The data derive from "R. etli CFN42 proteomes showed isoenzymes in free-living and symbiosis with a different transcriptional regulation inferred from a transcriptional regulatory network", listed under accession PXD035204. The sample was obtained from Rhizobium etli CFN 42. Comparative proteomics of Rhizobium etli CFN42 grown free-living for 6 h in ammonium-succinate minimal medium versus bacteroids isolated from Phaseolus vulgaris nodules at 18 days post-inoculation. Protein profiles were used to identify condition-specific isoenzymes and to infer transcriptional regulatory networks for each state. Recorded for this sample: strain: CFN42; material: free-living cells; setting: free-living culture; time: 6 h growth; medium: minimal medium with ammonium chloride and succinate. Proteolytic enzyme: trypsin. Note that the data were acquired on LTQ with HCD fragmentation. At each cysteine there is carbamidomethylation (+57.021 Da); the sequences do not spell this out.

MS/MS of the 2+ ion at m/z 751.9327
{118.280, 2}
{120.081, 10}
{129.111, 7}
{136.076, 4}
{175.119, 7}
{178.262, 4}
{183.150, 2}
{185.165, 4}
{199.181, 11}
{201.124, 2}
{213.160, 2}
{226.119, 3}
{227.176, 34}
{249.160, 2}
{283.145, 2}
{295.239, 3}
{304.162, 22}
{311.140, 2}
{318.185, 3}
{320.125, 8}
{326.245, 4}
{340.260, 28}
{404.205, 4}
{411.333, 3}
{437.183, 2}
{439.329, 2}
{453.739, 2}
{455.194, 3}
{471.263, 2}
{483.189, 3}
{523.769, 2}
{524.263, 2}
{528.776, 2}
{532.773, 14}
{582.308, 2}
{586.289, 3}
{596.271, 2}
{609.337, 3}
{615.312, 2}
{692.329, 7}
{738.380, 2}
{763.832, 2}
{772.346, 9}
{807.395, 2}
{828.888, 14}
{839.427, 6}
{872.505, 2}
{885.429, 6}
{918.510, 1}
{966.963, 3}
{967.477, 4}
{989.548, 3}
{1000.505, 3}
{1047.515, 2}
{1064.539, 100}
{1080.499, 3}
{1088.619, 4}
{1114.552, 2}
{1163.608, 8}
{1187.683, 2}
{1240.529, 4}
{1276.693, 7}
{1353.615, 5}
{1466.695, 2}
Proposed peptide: ILLVPQTETGLYR 99%
Modified residues: none | Precursor error: +0.3 ppm | Intensity explained: 60% | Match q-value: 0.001 | Source protein: Bifunctional protein PutA (putA, Q2JYR2) | Observed mass: 1501.851 Da
Assigned peaks: y9 at 1064.539 | b2 at 227.176 | b3 at 340.260 | y9^2 at 532.773 | a2 at 199.181 | y10 at 1163.608 | y1 at 175.119 | y11 at 1276.693 | y7 at 839.427 | Y immonium at 136.076 | LV-28 internal at 185.165 | LLV internal at 326.245 | a4 at 411.333 | PQ internal at 226.119 | y5 at 609.337 | y9-17 at 1047.515 | y9-17^2 at 524.263 | b4 at 439.329 | y10^2 at 582.308 | LV internal at 213.160 | y9-18^2 at 523.769 | y6 at 738.380